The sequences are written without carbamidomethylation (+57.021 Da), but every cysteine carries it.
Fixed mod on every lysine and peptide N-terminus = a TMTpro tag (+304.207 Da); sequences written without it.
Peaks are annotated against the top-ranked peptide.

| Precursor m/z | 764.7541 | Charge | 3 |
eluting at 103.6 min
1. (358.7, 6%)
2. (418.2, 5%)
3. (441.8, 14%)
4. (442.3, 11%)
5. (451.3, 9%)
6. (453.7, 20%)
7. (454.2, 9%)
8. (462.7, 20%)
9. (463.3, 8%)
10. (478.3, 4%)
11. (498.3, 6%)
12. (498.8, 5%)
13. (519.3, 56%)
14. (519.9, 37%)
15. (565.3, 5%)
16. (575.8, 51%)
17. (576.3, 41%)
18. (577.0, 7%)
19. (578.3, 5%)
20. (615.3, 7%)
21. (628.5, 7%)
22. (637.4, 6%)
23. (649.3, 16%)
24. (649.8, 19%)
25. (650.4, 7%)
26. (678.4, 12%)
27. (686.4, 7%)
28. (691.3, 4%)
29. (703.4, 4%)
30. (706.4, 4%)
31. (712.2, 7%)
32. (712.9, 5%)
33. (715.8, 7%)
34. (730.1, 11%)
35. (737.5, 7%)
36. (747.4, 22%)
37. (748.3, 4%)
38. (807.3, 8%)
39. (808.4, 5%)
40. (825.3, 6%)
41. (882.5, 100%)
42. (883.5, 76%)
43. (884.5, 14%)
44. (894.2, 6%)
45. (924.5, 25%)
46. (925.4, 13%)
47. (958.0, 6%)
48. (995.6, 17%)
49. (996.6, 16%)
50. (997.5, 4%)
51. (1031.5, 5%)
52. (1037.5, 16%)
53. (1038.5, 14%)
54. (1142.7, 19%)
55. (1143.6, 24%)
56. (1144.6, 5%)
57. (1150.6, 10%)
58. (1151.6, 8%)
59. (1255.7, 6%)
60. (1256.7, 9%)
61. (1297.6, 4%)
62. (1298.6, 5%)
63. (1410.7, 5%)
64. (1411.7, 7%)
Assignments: y8 = 882.5, y14(3+) or b7(2+) = 519.3, b8(2+) = 575.8, b6 = 924.5, b6(2+) = 462.7, b9(2+) = 649.8, y10 = 1142.7, y9 = 995.6, b7 = 1037.5, y8(2+) = 441.8, b6 M+1 = 925.4, b8 = 1150.6, b8 M+1 = 1151.6, b5-18 = 807.3, b2 = 463.3, y5 = 615.3, y6 = 686.4, y11(2+) = 628.5, b5 = 825.3, y9(2+) = 498.3, y11 = 1255.7, b10 = 1410.7, b3 = 578.3, b5-18 M+1 = 808.4, b9 = 1297.6, y4 = 478.3
Call: TGDCSVLLFLPVAHVFGR, 0.99
Modifications: only the fixed ones | Molecular formula: C99[13C]7H167N25[15N]2O27S | Calculated mass: 2291.2421 Da | Error: -0.7 ppm | Intensity explained: 49% | Backbone bonds with an ion: 11 of 17 | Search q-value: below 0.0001 | Organism: Streptomyces formicae | Observed mass: 2291.240 Da

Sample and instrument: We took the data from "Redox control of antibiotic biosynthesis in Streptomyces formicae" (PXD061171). The sample was sourced from Streptomyces formicae. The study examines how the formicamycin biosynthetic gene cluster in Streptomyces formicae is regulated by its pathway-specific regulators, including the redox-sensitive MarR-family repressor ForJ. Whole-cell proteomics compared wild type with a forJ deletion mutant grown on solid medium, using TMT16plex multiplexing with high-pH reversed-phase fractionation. The protease used was trypsin. Instrument = Orbitrap Eclipse; fragmentation = CID. Fragments were measured at unit resolution, so match them within 0.5 m/z.